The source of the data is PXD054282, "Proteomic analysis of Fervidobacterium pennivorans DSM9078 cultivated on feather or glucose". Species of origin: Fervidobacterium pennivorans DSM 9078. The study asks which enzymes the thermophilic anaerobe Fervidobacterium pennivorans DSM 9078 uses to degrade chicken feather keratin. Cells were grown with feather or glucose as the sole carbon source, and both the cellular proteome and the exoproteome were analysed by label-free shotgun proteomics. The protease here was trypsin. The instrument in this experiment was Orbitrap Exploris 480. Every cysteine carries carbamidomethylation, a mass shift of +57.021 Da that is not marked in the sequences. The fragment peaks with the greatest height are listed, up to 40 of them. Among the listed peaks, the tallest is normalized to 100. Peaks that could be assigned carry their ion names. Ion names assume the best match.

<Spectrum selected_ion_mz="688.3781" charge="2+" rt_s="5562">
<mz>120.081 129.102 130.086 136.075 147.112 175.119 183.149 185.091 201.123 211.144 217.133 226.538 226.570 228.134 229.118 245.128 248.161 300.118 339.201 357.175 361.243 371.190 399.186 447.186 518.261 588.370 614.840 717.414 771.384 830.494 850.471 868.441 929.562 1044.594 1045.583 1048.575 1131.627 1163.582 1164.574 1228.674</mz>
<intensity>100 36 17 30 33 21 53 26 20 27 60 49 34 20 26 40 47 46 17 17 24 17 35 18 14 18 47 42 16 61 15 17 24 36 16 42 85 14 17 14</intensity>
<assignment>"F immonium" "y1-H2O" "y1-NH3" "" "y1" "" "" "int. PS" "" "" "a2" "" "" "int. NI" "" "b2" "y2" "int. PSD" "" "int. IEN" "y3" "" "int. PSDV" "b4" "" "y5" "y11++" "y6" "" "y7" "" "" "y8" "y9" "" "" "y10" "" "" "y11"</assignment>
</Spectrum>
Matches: {"FPSDVIENILTK": 0.99}
Mods: none | Protein match: Methyl-accepting chemotaxis protein (Ferpe_0367, H9UAG4) | Position in protein: 128-139 | Observed mass: 1374.742 Da | Residues the ladder does not order: N8-I9